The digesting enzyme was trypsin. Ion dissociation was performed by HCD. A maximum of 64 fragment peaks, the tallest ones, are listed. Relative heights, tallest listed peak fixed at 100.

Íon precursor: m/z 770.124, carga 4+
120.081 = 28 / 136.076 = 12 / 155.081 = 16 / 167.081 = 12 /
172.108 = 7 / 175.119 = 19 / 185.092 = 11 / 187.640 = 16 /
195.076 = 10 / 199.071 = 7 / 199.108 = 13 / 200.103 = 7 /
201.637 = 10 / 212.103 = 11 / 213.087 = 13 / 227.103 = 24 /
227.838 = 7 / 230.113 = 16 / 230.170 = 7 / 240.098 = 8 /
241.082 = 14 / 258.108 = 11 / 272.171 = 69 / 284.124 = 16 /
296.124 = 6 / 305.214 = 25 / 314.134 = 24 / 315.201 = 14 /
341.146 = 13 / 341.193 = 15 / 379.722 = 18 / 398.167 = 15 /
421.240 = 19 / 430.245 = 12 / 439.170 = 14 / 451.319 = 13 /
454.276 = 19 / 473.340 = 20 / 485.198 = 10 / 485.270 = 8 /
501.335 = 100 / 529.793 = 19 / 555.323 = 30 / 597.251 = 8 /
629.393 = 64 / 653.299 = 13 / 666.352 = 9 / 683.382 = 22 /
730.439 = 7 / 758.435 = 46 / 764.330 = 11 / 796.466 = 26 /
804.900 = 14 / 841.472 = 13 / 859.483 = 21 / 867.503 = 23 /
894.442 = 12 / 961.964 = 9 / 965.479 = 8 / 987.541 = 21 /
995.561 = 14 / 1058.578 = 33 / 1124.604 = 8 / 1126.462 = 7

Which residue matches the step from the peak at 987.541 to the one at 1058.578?
For a gap of 71.037, the match is alanine (A), with residue mass 71.037.

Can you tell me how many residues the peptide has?
25 amino acid residues.

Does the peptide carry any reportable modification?
Yes - a TMTpro tag on the N-terminus and phosphorylation on S23.

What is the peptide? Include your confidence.
(tmtpro)-PVQETQAPESPGENSEQALQTLS(ph)PR [secure]

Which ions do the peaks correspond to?
155.081,internal PG
167.081,internal SP-H2O
172.108,internal QA-CO
175.119,y1
185.092,internal SP
199.108,internal PE-CO
200.103,internal QA
212.103,internal TQ-H2O
227.103,internal PE
230.113,internal TQ
240.098,internal QE-H2O
258.108,internal QE
272.171,y2
284.124,internal PGE
296.124,internal PES-H2O
305.214,intact tag
314.134,internal PES
341.193,y3-H3PO4
398.167,internal PGEN
439.170,y3
454.276,y4-H3PO4
473.340,a2
485.198,internal PGENS
501.335,b2
555.323,y5-H3PO4
597.251,internal PESPGE
629.393,b3
653.299,y5
683.382,y6-H3PO4
730.439,a4
758.435,b4
764.330,y6-NH3
796.466,y7-H3PO4
804.900,y15-H3PO4^2
841.472,b5-H2O
859.483,b5
867.503,y8-H3PO4
894.442,y7
965.479,y8
987.541,b6
995.561,y9-H3PO4
1058.578,b7
1124.604,y10-H3PO4

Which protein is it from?
Mitochondrial antiviral-signaling protein (MAVS, Q7Z434), residues 143 to 167.

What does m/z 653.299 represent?
The annotation at m/z 653.299 is y5, which stands for the last 5 residues (TLSPR), charge 1+.

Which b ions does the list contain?
b2, b3, b4, b5, b6 and b7.

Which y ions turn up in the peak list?
y1, y2, y3, y5, y7 and y8.